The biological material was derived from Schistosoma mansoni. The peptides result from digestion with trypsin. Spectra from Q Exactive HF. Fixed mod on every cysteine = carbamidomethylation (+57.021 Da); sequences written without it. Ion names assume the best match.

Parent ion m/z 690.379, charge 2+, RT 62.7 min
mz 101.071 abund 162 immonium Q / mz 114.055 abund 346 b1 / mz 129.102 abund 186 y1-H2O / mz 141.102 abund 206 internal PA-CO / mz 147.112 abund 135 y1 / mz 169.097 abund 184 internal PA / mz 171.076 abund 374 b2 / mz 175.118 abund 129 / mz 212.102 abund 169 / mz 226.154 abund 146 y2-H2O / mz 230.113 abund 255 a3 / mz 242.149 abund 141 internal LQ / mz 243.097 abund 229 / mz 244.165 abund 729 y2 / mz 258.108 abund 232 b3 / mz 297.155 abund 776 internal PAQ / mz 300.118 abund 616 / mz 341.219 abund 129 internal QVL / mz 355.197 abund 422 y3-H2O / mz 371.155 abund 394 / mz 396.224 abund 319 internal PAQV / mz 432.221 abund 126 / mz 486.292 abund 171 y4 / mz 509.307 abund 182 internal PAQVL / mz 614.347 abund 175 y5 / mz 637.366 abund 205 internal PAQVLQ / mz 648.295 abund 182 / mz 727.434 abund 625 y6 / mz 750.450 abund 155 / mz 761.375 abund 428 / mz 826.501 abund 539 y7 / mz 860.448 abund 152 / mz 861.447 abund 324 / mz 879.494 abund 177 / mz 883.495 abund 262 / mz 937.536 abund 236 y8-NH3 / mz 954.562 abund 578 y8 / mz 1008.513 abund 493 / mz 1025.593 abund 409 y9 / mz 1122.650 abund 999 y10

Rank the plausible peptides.
* (ac)-AGSPAQVLQIEPK, 0.99

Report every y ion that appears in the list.
y1, y2, y4, y5, y6, y7, y8, y9 and y10.

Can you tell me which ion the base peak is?
The ion at m/z 1122.650 is y10, corresponding to the last 10 residues (PAQVLQIEPK), charge 1+.